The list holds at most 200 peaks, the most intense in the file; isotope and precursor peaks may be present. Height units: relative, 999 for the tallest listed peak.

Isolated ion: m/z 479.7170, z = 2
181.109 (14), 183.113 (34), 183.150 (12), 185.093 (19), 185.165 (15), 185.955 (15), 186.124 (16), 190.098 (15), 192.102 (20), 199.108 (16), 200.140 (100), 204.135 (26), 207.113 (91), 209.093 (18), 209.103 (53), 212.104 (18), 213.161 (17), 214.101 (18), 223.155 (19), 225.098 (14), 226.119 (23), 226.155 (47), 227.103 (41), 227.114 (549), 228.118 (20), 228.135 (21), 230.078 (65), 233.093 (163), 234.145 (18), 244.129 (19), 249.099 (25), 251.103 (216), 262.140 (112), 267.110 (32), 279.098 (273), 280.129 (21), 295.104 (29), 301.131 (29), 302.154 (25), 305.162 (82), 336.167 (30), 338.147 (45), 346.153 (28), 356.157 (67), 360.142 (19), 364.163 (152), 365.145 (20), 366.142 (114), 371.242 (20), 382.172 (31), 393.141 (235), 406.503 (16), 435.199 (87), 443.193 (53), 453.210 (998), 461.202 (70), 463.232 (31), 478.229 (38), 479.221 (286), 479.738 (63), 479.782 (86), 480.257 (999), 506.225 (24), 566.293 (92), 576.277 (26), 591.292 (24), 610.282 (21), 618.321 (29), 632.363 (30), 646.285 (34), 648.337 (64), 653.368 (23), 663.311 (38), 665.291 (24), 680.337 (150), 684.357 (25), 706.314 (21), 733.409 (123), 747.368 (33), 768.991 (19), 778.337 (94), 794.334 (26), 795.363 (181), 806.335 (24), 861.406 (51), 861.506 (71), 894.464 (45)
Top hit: YDNIPEHA [secure]
Modified residues: none | Monoisotopic mass: 957.4192 Da | Share of listed intensity explained: 51% | Backbone bonds with an ion: 6 of 7 | Species: Saccharomyces cerevisiae | Order taken from the database: H7-A8
Peaks accounted for:
227.114	y2
356.157	y3
453.210	y4
566.293	y5
680.337	y6
795.363	y7
279.098	b2
393.141	b3
506.225	b4
209.103	y2-18
338.147	y3-18
435.199	y4-18
663.311	y6-17
778.337	y7-17
251.103	a2
365.145	a3
478.229	a4
199.108	PE-28 internal
200.140	NI-28 internal
209.093	PE-18 internal
227.103	PE internal
228.135	NI internal
230.078	DN internal
249.099	EH-18 internal
267.110	EH internal
346.153	PEH-18 internal
364.163	PEH internal
228.118	y2+i

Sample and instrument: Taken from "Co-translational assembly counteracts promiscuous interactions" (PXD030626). The sample comes from Saccharomyces cerevisiae. Conditions of this sample: material: affinity pull-down eluate. The protease here was trypsin. Spectra were acquired on Orbitrap Fusion Lumos. Peaks come from MaxQuant's processed lists, in which most multiply charged fragments are given as 1+.